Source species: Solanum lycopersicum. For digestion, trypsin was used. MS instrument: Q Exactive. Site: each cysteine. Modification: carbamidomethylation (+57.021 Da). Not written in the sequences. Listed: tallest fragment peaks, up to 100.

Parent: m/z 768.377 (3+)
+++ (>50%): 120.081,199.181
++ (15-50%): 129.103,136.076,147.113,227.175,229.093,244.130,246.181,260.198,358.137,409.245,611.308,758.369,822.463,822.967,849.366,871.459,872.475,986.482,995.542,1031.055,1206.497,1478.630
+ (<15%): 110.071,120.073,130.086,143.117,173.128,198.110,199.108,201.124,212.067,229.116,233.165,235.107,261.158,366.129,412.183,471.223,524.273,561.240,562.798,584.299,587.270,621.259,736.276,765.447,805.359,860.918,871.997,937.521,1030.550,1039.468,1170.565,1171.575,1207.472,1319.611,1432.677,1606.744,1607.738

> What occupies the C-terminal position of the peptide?
Lysine (K)

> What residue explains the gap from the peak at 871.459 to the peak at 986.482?
The distance between the peaks is 115.023, which fits the residue mass of aspartate (D), 115.027.

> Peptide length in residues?
Peptide length = 19 residues.

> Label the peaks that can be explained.
120.081 is immonium F; 129.103 is y1-18; 130.086 is y1-17; 136.076 is immonium Y; 147.113 is y1; 199.181 is a2; 201.124 is int. DL-28; 227.175 is b2; 229.093 is int. NN; 229.116 is int. DL; 233.165 is int. LF-28; 235.107 is int. FS; 244.130 is int. KD; 246.181 is y2; 261.158 is int. LF; 358.137 is int. NNE; 366.129 is int. SDY; 409.245 is y3; 471.223 is int. INNE; 524.273 is y4; 584.299 is b5; 611.308 is y5; 758.369 is y6; 871.459 is y7; 986.482 is y8; 1170.565 is b10; 1171.575 is b10 iso1; 1432.677 is b12; 1478.630 is y12; 1606.744 is y13; 1607.738 is y13 iso1

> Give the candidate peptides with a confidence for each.
LINNEIKDDDFDLFSDYVK, probability 0.99